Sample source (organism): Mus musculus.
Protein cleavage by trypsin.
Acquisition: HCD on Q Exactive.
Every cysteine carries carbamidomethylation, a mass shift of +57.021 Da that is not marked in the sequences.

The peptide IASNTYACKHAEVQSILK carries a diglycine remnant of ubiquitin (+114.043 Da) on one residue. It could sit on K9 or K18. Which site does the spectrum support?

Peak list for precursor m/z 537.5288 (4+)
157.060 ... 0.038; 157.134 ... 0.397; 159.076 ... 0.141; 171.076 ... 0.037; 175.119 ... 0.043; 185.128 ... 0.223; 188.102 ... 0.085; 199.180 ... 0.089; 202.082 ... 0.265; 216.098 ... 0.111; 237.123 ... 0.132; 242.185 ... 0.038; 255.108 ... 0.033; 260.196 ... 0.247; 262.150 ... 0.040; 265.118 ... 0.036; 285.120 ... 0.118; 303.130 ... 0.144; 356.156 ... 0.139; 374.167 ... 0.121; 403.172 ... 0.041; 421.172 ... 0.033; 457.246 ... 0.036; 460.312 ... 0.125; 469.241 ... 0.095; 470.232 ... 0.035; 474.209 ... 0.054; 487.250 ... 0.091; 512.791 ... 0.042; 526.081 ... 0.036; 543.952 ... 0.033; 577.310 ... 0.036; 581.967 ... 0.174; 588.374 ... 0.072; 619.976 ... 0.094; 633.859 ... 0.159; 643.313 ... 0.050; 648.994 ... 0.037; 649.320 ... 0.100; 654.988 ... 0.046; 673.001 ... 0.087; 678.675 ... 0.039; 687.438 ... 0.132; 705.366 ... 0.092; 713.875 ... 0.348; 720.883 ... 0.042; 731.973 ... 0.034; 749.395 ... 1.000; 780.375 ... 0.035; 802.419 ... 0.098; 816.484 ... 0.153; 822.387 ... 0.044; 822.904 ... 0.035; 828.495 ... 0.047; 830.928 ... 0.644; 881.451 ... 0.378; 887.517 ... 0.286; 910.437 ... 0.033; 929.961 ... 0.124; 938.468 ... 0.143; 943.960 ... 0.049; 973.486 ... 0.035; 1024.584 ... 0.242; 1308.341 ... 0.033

Modification at K9 explains y2 at 260.196, y8 at 887.517 and y9 at 1024.584; modification at K18 does not. The modification resides on K9; written in full, IASNTYACK[+114.0429]HAEVQSILK.

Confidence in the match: 0.99
Identified fragments: {"y12(2+)": 749.395, "y13(2+)": 830.928, "a2": 157.134, "y14(2+)": 881.451, "y11(2+)": 713.875, "y8": 887.517, "SN internal": 202.082, "y2": 260.196, "y9": 1024.584, "b2": 185.128, "y10(2+)": 633.859, "y7": 816.484, "SNT internal": 303.130, "y15(2+)": 938.468, "AS internal": 159.076, "TY-CO internal": 237.123, "y6": 687.438, "y4": 460.312, "y15-NH3(2+)": 929.961, "ASNT internal": 374.167, "SNT-H2O internal": 285.120, "NT internal": 216.098, "b5-H2O": 469.241, "y11-NH3(2+)": 705.366, "b5": 487.250, "NT-CO internal": 188.102, "y5": 588.374, "ACK[+114.0429] internal": 474.209, "y16(3+)": 654.988, "y9(2+)": 512.791, "CK[+114.0429] internal": 403.172, "y17(3+)": 678.675, "y2-H2O": 242.185, "TY internal": 265.118}